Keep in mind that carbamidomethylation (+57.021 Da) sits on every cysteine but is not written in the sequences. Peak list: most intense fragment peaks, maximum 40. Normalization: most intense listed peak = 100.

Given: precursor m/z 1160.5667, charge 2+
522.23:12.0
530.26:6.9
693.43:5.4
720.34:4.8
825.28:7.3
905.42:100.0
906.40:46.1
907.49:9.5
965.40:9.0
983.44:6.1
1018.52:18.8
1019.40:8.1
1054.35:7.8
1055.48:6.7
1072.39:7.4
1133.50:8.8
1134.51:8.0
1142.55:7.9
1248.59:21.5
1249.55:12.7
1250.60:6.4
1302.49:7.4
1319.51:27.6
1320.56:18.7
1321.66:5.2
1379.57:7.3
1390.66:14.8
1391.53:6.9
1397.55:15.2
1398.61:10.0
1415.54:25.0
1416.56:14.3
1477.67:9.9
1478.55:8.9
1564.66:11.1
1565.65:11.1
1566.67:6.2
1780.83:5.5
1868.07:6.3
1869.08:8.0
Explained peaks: y5 (530.26), y6 +Y (693.43), y8 +PD (905.42), y9 +I (1018.52), y10 +D (1133.50), y11 +D (1248.59), y12 +A (1319.51), y13 +A (1390.66), y14 +S (1477.67), y15 +S (1564.66), y17 +SE (1780.83), b11 (1072.39), b13 +DD (1302.49), b14 +I (1415.54), b5-H2O (522.23), b8-H2O (825.28), b10-H2O (983.44), b11-H2O (1054.35), b14-H2O (1397.55), y8 13C (906.40), y9 13C (1019.40), y10 13C (1134.51), y11 13C (1249.55), y12 13C (1320.56), y13 13C (1391.53), b14-H2O 13C (1398.61), b14 13C (1416.56), y14 13C (1478.55), y15 13C (1565.65)
Assignment: EPLLSSESSAADDIPDYAVVNK
Posterior probability: 99%
Alternative assignments: -
Monoisotopic mass: 2319.1118 Da
Mass error: +3.0 ppm
Matched intensity: 86%
Bond coverage: 11 of 21
Protein match: Integrin alpha-4 (CGI_10023513, K1QIL4)
Protein's organism: Magallana gigas
Measured neutral mass: 2319.119 Da
Stretches of unproven order: E1-S5, S6-E7, P15-D16, A18-K22

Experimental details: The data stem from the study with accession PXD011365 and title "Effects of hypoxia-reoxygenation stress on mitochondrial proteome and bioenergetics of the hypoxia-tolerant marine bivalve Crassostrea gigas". Organism of origin: Magallana gigas. Conditions of this sample: material: gill mitochondria; extract: phosphoprotein-enriched mitochondrial proteins. Enzymatic digestion was performed using trypsin. Low-resolution MS/MS; allow 0.5 m/z on fragment masses.